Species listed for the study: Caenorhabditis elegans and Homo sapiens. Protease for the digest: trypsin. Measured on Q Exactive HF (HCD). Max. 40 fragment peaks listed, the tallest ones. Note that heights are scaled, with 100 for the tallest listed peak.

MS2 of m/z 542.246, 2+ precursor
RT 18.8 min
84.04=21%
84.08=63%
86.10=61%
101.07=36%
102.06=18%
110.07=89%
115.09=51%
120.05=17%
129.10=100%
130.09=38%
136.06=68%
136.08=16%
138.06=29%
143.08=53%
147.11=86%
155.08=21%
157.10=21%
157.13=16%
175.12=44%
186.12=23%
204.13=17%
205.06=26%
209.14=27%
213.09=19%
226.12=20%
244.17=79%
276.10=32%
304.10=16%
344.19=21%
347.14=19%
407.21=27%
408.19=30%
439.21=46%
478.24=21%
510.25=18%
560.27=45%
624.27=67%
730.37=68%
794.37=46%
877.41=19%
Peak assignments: 147.11 y1 +K, 408.19 y4 +GGM(ox), 624.27 y6 +SE, 794.37 y8 +GL, 143.08 b2 +AA, 347.14 b4 +M(ox)G, 129.10 y1-H2O, 130.09 y1-NH3, 344.19 y4-CH4SO, 560.27 y6-CH4SO, 730.37 y8-CH4SO, 877.41 y9-CH4SO, 226.12 b3-CH4SO, 115.09 a2, 276.10 AM(ox)G internal, 84.04 imm E-H2O, 84.08 imm K-NH3, 86.10 imm L/I, 102.06 imm E
Proposed peptides:
* AAM(ox)GLSEGGM(ox)K - 99%
Chemical formula: C42H74N12O17S2 | Calculated mass: 1082.4736 Da | Intensity explained: 56% | Backbone bonds with an ion: 6 of 10 | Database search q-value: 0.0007 | Protein match: Succinate dehydrogenase [ubiquinone] flavoprotein subunit, mitochondrial (sdha-2, O44954) | Location: 50-60 | Order not fixed by the main ion series: S6-E7, G8-M10